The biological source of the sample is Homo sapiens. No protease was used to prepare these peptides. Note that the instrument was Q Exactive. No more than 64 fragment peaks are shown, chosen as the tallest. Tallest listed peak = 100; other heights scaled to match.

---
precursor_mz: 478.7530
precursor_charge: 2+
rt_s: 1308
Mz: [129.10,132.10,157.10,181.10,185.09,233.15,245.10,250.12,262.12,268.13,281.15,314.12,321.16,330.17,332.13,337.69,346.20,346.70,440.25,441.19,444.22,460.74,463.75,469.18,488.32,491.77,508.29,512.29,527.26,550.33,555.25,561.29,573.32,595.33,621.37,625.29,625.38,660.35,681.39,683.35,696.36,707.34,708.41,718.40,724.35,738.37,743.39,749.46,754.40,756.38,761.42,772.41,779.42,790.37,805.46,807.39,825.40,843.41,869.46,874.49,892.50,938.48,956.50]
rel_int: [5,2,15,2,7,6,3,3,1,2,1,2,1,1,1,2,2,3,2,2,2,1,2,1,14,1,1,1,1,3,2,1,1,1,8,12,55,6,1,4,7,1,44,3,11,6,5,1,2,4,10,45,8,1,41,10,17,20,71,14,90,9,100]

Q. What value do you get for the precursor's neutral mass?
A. In daltons, 955.491, from (m/z − 1.00728) × 2.

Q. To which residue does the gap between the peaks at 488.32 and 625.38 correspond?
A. For a gap of 137.06, the match is histidine (H), with residue mass 137.06.

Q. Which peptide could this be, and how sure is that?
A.
1) SPM[Oxidation]HRVTL (prob. 0.99)

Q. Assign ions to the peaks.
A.
ion	m/z
y1	132.10
y2	233.15
y4	488.32
y5	625.38
y6	772.41
y7	869.46
b2	185.09
b3	332.13
b4	469.18
b5	625.29
b6	724.35
b7	825.40
y6-CH4SO	708.41
y6-H2O	754.40
y7-CH4SO	805.46
b3-CH4SO	268.13
b3-H2O	314.12
b5-CH4SO	561.29
b6-CH4SO	660.35
b7-H2O	807.39
a2	157.10
a4	441.19
a6	696.36
parent	956.50
int. PM[Oxidation]HRVT	738.37
Another precursor seems to contribute: RPDGEKKAYVRL (3+, m/z 477.94): y4 550.33, b5 555.25, y5 621.37, b6 683.35, y6 749.46